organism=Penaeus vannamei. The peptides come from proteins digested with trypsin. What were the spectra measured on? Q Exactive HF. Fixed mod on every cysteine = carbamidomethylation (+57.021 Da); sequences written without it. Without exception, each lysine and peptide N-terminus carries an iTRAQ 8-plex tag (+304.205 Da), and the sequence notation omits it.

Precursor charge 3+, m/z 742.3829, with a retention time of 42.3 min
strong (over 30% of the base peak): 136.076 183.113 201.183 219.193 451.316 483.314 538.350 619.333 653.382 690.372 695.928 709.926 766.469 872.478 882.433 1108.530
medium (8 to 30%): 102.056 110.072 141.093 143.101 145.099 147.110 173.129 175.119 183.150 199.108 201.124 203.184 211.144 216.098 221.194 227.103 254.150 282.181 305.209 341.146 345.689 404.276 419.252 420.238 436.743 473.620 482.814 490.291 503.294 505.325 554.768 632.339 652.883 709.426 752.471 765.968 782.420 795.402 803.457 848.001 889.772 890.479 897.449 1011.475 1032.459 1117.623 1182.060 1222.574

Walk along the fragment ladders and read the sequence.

Precursor m/z 742.3829, charge 3+, neutral mass 2224.127 Da.

y series | from C-terminus | start H2O + H+ (19.018):
y1 175.119: +156.101 = R
y? 503.294: +328.175 = unidentified residues
y? 632.339: +129.045 = E
y? 795.402: +163.063 = Y
y? 882.433: +87.031 = S
y? 1011.475: +129.042 = E
y? 1108.530: +97.055 = P
y? 1222.574: +114.044 = N
Beyond the last y ion, up to the whole peptide (MH+): 1002.56 = unidentified residues

Take a proton (1.007) as the start and read the b series from the N-terminus:
b1 419.252: +418.245 = N with the terminal +304.21
b2 490.291: +71.039 = A
b3 619.333: +129.042 = E
b4 690.372: +71.039 = A
b5 803.457: +113.085 = L/I
b6 890.479: +87.022 = S
b8 1117.623: +227.144 = possibly A + R, or L/I + N, or Q + V (order not shown)

From b 890.479, y 1222.574 and the neutral mass: 113.09 = L/I

Putting the steps together: NAEALSLNPESYE[328.175]R. This is not a full sequence. Leu and Ile weigh the same, so both are written L.

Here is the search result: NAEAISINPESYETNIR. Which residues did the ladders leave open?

328.175: TNI, 328.175 by calculation
Its calculated mass is 2224.128 Da, and the precursor gives 2224.127.

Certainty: 0.99
Identified fragments: 102.056 = imm(E) | 136.076 = imm(Y) | 175.119 = y(1) | 341.146 = int NPE | 419.252 = b(1) | 490.291 = b(2) | 503.294 = y(4) | 554.768 = y(9)++ | 619.333 = b(3) | 632.339 = y(5) | 690.372 = b(4) | 795.402 = y(6) | 803.457 = b(5) | 872.478 = b(6)-H2O | 882.433 = y(7) | 890.479 = b(6) | 1011.475 = y(8) | 1108.530 = y(9) | 1117.623 = b(8) | 1222.574 = y(10)